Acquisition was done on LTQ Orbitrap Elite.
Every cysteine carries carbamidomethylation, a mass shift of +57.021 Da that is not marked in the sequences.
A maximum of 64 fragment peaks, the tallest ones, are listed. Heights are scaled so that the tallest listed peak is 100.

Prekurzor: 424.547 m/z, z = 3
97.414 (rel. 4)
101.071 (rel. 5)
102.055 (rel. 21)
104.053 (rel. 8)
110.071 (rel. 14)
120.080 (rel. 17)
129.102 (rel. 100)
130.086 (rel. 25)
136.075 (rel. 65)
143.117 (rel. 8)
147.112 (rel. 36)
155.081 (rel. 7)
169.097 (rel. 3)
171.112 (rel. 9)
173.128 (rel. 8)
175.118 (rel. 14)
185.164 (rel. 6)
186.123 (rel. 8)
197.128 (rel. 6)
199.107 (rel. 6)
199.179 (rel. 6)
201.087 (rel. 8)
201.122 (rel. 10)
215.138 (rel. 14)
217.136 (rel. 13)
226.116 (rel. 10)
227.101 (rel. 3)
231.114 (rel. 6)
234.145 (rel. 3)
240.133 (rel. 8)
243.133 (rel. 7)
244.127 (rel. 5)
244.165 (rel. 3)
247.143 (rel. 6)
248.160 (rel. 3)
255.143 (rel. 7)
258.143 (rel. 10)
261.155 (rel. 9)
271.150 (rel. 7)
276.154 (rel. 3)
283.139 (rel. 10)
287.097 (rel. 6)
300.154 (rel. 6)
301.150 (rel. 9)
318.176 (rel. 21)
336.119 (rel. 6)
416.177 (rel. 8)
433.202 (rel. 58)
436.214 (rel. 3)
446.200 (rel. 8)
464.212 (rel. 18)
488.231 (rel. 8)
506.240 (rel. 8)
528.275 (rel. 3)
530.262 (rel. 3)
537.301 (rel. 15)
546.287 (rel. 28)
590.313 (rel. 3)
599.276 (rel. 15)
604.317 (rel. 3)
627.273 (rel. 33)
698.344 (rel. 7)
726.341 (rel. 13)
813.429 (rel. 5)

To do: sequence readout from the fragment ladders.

Converting the precursor at m/z 424.547 (3+) to neutral mass gives 1270.619 Da.

y ions read from the C-terminal end; the starting point is water plus a proton (19.018):
y1 147.112: +128.094 = K
y2 261.155: +114.043 = N
y3 318.176: +57.021 = G
y4 433.202: +115.026 = possibly D
y5 546.287: +113.085 = L/I
Between the last y ion and the whole peptide (MH+): 725.34 = a stretch of undetermined residues

With a proton (1.007) as the starting point, the b ladder from the N-terminus reads:
b2 186.123: +185.116 = tentatively G + K, order unknown
b3 301.150: +115.027 = D
b4 464.212: +163.062 = Y
b5 627.273: +163.061 = Y
b6 726.341: +99.068 = V

Reading, N- to C-terminus: [gap 185.116]DYYVL[gap 115.026]GNK (unresolved stretches are given as masses). Any L could be I.

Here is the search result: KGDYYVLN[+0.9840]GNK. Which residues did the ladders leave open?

185.116 = KG (calculated 185.116)
115.026 = N[+0.9840] (calculated 115.027)
The peptide's calculated mass is 1270.619 Da.

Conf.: 0.99
Assignments: 147.112 = y1; 261.155 = y2; 318.176 = y3; 433.202 = y4; 546.287 = y5; 186.123 = b2; 301.150 = b3; 464.212 = b4; 627.273 = b5; 726.341 = b6; 506.240 = b9 2+; 129.102 = y1-H2O; 130.086 = y1-NH3; 244.127 = y2-NH3; 416.177 = y4-NH3; 169.097 = b2-NH3; 283.139 = b3-H2O; 446.200 = b4-H2O; 436.214 = a4; 599.276 = a5; 698.344 = a6; 287.097 = internal-N[+0.9840]GN; 336.119 = internal-GDY; 136.075 = immonium Y